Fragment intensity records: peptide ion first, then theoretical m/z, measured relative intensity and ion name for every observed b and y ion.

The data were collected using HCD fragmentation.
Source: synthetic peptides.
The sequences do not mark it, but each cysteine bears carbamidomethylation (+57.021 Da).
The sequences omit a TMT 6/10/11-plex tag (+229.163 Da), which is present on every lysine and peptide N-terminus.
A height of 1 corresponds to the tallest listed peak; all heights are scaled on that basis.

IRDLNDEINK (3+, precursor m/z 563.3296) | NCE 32
• 250.181   0.020 <b2++>
• 302.205   0.020 <y3++>
• 307.695   0.260 <b3++>
• 343.254   0.020 <b1>
• 364.237   0.010 <b4++>
• 376.276   0.140 <y1>
• 421.258   0.060 <b5++>
• 478.772   1.000 <b6++>
• 490.319   0.530 <y2>
• 543.293   0.380 <b7++>
• 599.835   0.130 <b8++>
• 603.403   0.230 <y3>
• 614.382   0.020 <b3>
• 656.857   0.060 <b9++>
• 673.367   0.010 <y9++>
• 732.445   0.380 <y4>
• 841.509   0.010 <b5>
• 847.472   0.040 <y5>
• 956.536   0.060 <b6>
• 961.515   0.010 <y6>
• 1074.599   0.060 <y7>
• 1085.579   0.070 <b7>
• 1198.663   0.020 <b8>
• 1312.706   0.010 <b9>

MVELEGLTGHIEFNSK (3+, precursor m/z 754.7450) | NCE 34
• 361.211   0.100 <b1>
• 376.276   0.270 <y1>
• 460.279   0.080 <b2>
• 463.308   0.240 <y2>
• 552.306   0.230 <y7++>
• 577.351   0.380 <y3>
• 580.817   0.130 <y8++>
• 589.322   0.100 <b3>
• 631.341   0.100 <y9++>
• 648.845   1.000 <b10++>
• 702.406   0.120 <b4>
• 705.387   0.350 <b11++>
• 716.393   0.110 <y11++>
• 724.419   0.580 <y4>
• 769.908   0.490 <b12++>
• 831.448   0.120 <b5>
• 837.457   0.050 <y13++>
• 843.442   0.090 <b13++>
• 853.462   0.950 <y5>
• 888.470   0.280 <b6>
• 900.464   0.040 <b14++>
• 901.978   0.030 <y14++>
• 951.512   0.050 <y15++>
• 966.546   0.440 <y6>
• 1001.554   0.170 <b7>
• 1102.602   0.170 <b8>
• 1103.605   0.080 <y7>
• 1159.623   0.270 <b9>
• 1160.626   0.200 <y8>
• 1261.674   0.030 <y9>
• 1296.682   0.030 <b10>

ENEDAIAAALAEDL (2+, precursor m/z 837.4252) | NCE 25
• 132.102   0.154 <y1>
• 247.129   0.308 <y2>
• 376.171   0.154 <y3>
• 447.209   0.231 <y4>
• 560.293   0.231 <y5>
• 631.330   0.154 <y6>
• 717.325   0.154 <b4>
• 788.362   0.308 <b5>
• 901.446   0.615 <b6>
• 972.484   0.615 <b7>
• 1043.521   0.615 <b8>
• 1114.558   1.000 <b9>
• 1227.642   0.539 <b10>
• 1298.679   0.154 <b11>

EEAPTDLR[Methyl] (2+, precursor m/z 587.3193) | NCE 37
• 189.135   0.140 <y1>
• 302.219   1.000 <y2>
• 359.213   0.080 <b1>
• 488.255   0.140 <b2>
• 559.292   0.190 <b3>
• 615.346   0.030 <y5>
• 686.383   0.040 <y6>
• 757.393   0.020 <b5>
• 815.426   0.020 <y7>
• 872.420   0.400 <b6>
• 985.504   0.020 <b7>

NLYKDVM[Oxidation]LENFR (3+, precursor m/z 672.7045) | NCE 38
• 175.119   0.635 <y1>
• 322.187   0.063 <y2>
• 344.213   0.349 <b1>
• 436.230   0.270 <y3>
• 457.297   0.238 <b2>
• 489.313   0.111 <b4++>
• 546.826   1.000 <b5++>
• 565.273   0.079 <y4>
• 596.361   0.317 <b6++>
• 669.878   0.111 <b7++>
• 678.357   0.079 <y5>
• 726.420   0.048 <b8++>
• 780.408   0.048 <y10++>
• 790.942   0.032 <b9++>
• 847.963   0.032 <b10++>
• 921.497   0.048 <b11++>

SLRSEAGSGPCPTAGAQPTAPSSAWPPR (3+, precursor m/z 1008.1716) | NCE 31
• 369.224   0.116 <y3>
• 449.233   0.023 <y8++>
• 555.304   0.023 <y4>
• 583.801   0.093 <y11++>
• 586.317   0.023 <b10++>
• 666.332   0.233 <b11++>
• 714.859   0.023 <b12++>
• 765.383   0.233 <b13++>
• 800.901   0.256 <b14++>
• 829.412   0.302 <b15++>
• 846.429   0.070 <y17++>
• 864.930   0.395 <b16++>
• 897.458   0.349 <y8>
• 928.960   0.930 <b17++>
• 968.495   0.116 <y9>
• 1017.553   0.047 <b8>
• 1028.010   0.070 <b19++>
• 1063.529   0.093 <b20++>
• 1069.542   0.093 <y10>
• 1074.574   0.070 <b9>
• 1166.595   1.000 <y11>
• 1234.605   0.047 <b24++>
• 1294.654   0.163 <y12>
• 1327.645   0.070 <b25++>
• 1331.657   0.093 <b11>
• 1365.691   0.070 <y13>
• 1422.712   0.209 <y14>
• 1493.750   0.070 <y15>
• 1529.758   0.023 <b13>
• 1594.797   0.023 <y16>
• 1600.795   0.023 <b14>
• 1691.850   0.047 <y17>
• 1728.854   0.047 <b16>
• 1856.912   0.047 <b17>

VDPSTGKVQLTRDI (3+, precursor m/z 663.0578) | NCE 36
• 329.239   0.100 <b1>
• 444.266   1.000 <b2>
• 572.342   0.100 <b7++>
• 621.877   0.100 <b8++>
• 685.906   0.150 <b9++>
• 742.448   0.050 <b10++>
• 772.454   0.950 <y12++>
• 829.967   0.050 <y13++>

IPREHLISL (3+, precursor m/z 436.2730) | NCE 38
• 110.071   0.080 <imm. H>
• 132.102   0.180 <y1>
• 219.134   0.190 <y2>
• 298.708   0.040 <b3++>
• 343.254   0.090 <b1>
• 363.229   0.130 <b4++>
• 431.758   1.000 <b5++>
• 488.301   0.390 <b6++>
• 544.843   0.060 <b7++>
• 588.359   0.010 <b8++>
• 725.451   0.020 <b4>
• 862.510   0.040 <b5>
• 975.594   0.010 <b6>

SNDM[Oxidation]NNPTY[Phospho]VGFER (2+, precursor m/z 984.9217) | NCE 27
• 175.119   0.360 <y1>
• 304.162   0.100 <y2>
• 317.202   0.120 <b1>
• 431.245   0.100 <b2>
• 451.230   0.040 <y3>
• 508.251   0.360 <y4>
• 546.272   1.000 <b3>
• 607.320   0.250 <y5>
• 693.307   0.030 <b4>
• 807.350   0.100 <b5>
• 850.349   0.090 <y6>
• 921.393   0.480 <b6>
• 1048.450   0.420 <y8>
• 1119.494   0.040 <b8>
• 1162.493   0.100 <y9>
• 1276.536   0.060 <y10>
• 1362.523   0.120 <b9>
• 1423.571   0.300 <y11>
• 1461.592   0.120 <b10>
• 1538.598   0.040 <y12>
• 1794.724   0.080 <b13>